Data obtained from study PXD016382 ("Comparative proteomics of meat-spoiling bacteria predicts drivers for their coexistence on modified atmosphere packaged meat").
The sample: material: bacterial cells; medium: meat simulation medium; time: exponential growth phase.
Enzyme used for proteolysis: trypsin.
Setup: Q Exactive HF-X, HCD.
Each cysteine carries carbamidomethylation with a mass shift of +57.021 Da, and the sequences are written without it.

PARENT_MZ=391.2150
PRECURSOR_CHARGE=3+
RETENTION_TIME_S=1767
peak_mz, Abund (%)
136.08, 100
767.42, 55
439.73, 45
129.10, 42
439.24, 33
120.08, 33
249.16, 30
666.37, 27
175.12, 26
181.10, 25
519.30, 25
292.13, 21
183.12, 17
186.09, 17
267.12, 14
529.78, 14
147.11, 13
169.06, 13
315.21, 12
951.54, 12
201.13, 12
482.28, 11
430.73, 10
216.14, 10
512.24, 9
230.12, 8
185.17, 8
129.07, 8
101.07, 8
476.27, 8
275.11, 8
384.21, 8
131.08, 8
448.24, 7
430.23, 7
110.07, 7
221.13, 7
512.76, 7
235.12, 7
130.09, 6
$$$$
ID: IYQTFESKR
How sure: near certain, 99%
Mods: none
Elemental formula: C53H82N14O16
Theoretical neutral mass: 1170.6033 Da
Mass error: +16.9 ppm
Matched intensity: 61%
Residues the ladder does not order: E6-K8
Interpreted peaks: {"imm. Q": 101.07, "imm. F": 120.08, "imm. Y": 136.08, "y1": 175.12, "int SK": 216.14, "int QT": 230.12, "a2": 249.16, "int YQ": 292.13, "y6++": 384.21, "y7-H2O++": 439.24, "y7-NH3++": 439.73, "y7++": 448.24, "y4": 519.30, "y8++": 529.78, "y5": 666.37, "y6": 767.42}